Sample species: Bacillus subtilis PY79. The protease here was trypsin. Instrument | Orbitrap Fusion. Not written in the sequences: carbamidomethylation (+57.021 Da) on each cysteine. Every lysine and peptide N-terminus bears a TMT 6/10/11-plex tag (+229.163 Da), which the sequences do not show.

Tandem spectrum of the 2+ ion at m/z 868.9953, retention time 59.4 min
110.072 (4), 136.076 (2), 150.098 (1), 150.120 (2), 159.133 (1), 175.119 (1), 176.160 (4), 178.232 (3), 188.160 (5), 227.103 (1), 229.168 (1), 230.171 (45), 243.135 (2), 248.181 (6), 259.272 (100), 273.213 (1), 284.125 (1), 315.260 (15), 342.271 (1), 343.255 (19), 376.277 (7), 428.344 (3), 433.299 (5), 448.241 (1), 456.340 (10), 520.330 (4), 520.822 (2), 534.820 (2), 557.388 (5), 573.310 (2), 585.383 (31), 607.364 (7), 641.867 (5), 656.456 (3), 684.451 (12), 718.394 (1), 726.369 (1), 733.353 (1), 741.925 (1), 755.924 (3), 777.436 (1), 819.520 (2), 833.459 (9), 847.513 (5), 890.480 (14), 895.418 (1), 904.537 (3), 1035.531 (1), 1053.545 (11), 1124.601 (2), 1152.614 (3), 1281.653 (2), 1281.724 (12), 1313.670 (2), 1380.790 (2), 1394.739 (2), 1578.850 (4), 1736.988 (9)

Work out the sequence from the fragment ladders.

Given a precursor m/z of 868.9953 and a charge of 2+, the neutral mass equals 1735.976 Da.

y series, C-terminal residue first, counted from water plus a proton (19.018):
y1 376.277: +357.259 = K(+229.16)
y2 433.299: +57.022 = G
y3 520.330: +87.031 = S
y4 607.364: +87.034 = S
y6 833.459: +226.095 = a gap consistent with E + P
y7 890.480: +57.021 = G
y8 1053.545: +163.065 = Y
y9 1152.614: +99.069 = V
y10 1281.653: +129.039 = E
y11 1394.739: +113.086 = L/I
Last y ion to MH+: 342.24 = L/I with the terminal +229.16

b ions, from the N-terminus, starting at a proton (1.007):
b1 343.255: +342.248 = L/I with the terminal +229.16
b2 456.340: +113.085 = L/I
b3 585.383: +129.043 = E
b4 684.451: +99.068 = V
b5 847.513: +163.062 = Y
b6 904.537: +57.024 = G

Result: LLEVYG{226.095}SSGK, incomplete where a mass is shown. Mass does not tell L from I, so L stands for either.

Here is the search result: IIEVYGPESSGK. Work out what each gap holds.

The gap of 226.095 is PE, calculated 226.095.
Total: 1735.976 Da calculated, 1735.976 Da from the precursor.

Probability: 99%
Assignments: 136.076 immonium Y, 227.103 internal-PE, 230.171 tag ion, 243.135 internal-IE, 284.125 internal-GPE, 315.260 a1, 343.255 b1, 376.277 y1, 428.344 a2, 433.299 y2, 456.340 b2, 520.330 y3, 557.388 a3, 585.383 b3, 607.364 y4, 656.456 a4, 684.451 b4, 718.394 y5-H2O, 819.520 a5, 833.459 y6, 847.513 b5, 890.480 y7, 904.537 b6, 1035.531 y8-H2O, 1053.545 y8, 1152.614 y9, 1281.653 y10, 1394.739 y11, 1736.988 prec